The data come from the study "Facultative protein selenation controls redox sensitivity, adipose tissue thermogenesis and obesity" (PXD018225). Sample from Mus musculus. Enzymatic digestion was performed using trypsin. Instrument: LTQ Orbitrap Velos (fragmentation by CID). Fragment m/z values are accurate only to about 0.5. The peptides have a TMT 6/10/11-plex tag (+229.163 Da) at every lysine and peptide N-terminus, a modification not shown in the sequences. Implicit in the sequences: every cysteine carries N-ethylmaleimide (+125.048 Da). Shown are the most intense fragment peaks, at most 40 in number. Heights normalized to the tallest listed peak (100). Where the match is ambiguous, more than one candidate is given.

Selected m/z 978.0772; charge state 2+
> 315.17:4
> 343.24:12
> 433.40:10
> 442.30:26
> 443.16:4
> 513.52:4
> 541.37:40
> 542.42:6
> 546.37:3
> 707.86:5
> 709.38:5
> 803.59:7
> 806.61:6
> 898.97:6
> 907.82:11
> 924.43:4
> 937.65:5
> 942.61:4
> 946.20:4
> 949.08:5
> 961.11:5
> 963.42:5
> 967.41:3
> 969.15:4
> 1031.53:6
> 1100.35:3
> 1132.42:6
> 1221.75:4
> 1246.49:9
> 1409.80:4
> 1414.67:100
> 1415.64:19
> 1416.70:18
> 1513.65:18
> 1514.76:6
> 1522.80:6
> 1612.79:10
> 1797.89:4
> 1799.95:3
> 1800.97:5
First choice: LVVPASQCGSLIGK
Estimated probability: 0.99
PTMs: only the fixed ones | Chemical formula: C82[13C]8H153N19[15N]2O24S | Theoretical neutral mass: 1954.1327 Da | Mass error: +3.6 ppm | Precursor neutral mass: 1954.140 Da
Fragment assignments:
y(2)	433.40
y(3)	546.37
y(6)	803.59
y(7)	1031.53
y(9)	1246.49
y(11)	1414.67
y(11) 2+	707.86
y(12)	1513.65
y(13)	1612.79
b(1)	343.24
b(2)	442.30
b(3)	541.37
b(5)	709.38
b(7)	924.43
b(11)	1409.80
b(12)	1522.80
a(1)	315.17
a(3)	513.52
parent-H2O 2+	969.15
b(2) isotope	443.16
b(3) isotope	542.42
y(11) isotope	1415.64
y(12) isotope	1514.76